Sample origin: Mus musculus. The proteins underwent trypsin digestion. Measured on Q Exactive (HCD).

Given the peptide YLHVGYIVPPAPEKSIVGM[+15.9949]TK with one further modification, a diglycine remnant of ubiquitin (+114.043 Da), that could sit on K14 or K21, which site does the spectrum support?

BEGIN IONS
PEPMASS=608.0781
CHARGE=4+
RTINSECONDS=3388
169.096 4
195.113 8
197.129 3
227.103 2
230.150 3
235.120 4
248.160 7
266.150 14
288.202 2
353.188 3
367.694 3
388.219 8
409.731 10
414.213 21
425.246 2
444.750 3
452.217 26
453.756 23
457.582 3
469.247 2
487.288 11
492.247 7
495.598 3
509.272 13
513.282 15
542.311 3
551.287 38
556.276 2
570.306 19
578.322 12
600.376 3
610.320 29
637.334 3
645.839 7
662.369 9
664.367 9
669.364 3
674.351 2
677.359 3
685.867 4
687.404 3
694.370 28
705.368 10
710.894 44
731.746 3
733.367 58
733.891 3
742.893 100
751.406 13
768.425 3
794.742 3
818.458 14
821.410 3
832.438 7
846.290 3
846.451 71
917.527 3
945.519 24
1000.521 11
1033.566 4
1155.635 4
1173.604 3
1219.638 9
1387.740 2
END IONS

The answer is K14, corresponding to YLHVGYIVPPAPEK[+114.0429]SIVGM[+15.9949]TK. With the modification on K14 there is a fit to y_4 at 452.217, y_5 at 551.287 and y_7 at 751.406; with it on K21 there is not.

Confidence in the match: 99%
Annotation: 248.160 y_2 | 452.217 y_4 | 551.287 y_5 | 664.367 y_6 | 751.406 y_7 | 1219.638 y_10 | 610.320 y_10++ | 645.839 y_11++ | 694.370 y_12++ | 742.893 y_13++ | 495.598 y_13+++ | 414.213 b_3 | 513.282 b_4 | 570.306 b_5 | 733.367 b_6 | 846.451 b_7 | 945.519 b_8 | 230.150 y_2-H2O | 388.219 y_4-CH4SO | 487.288 y_5-CH4SO | 600.376 y_6-CH4SO | 687.404 y_7-CH4SO | 367.694 y_7-NH3++ | 1155.635 y_10-CH4SO | 578.322 y_10-CH4SO++ | 662.369 y_12-CH4SO++ | 710.894 y_13-CH4SO++ | 733.891 y_13-H2O++ | 542.311 a_5 | 705.368 a_6 | 818.458 a_7 | 917.527 a_8 | 169.096 int. PA | 195.113 int. PP | 197.129 int. VP | 227.103 int. PE | 266.150 int. PPA | 492.247 int. PPAPE | 556.276 int. PEK[+114.0429]S | 637.334 int. PAPEK[+114.0429] | 768.425 int. PEK[+114.0429]SIV